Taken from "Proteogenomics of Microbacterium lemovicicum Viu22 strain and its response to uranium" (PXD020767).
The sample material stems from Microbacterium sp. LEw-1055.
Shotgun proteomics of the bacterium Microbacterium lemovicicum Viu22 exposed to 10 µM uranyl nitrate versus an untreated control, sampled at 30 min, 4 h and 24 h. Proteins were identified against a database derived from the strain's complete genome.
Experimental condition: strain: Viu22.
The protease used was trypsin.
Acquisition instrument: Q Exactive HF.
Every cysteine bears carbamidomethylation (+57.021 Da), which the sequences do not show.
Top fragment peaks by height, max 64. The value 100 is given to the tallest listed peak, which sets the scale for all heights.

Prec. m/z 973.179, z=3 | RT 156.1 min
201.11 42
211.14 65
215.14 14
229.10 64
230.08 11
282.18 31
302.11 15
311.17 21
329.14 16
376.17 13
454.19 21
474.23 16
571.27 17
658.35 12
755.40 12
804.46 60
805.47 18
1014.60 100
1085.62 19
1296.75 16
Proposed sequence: EINDVIWDYVPMFPIAPLPNVYAIK (confidence 0.60); anything else (confidence 0.40)
Fragment annotation: {"y7": 804.46, "y9 +PL": 1014.60, "y10 +A": 1085.62, "b5": 571.27, "b4-H2O": 454.19, "a2": 215.14, "internal PIA": 282.18, "internal PNV": 311.17, "internal NDV": 329.14, "internal PMF": 376.17, "internal PNVY": 474.23, "internal PNVYAI": 658.35}